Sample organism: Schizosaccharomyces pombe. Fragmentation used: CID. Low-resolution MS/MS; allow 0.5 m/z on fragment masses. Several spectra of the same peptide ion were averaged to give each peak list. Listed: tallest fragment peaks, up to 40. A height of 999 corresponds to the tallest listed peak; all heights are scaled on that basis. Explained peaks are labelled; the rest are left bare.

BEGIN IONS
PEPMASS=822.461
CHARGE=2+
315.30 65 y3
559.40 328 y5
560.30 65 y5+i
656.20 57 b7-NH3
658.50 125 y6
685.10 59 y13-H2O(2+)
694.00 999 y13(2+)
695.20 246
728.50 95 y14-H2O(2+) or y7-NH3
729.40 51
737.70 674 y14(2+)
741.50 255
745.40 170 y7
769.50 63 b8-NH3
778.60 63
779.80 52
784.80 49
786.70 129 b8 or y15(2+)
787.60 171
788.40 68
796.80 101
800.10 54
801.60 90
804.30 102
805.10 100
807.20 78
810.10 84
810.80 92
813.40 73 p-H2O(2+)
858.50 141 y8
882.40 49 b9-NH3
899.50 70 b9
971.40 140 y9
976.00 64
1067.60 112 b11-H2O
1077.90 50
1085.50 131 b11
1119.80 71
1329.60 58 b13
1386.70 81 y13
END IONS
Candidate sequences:
* AVSPGNFILSVPFPAK 0.99
Modified residues: none
Chemical formula: C79H122N18O20
Calculated monoisotopic mass: 1642.9083 Da
Organism: Schizosaccharomyces pombe
Order taken from the database: A1-V2, P4-F7, P12-F13, P14-K16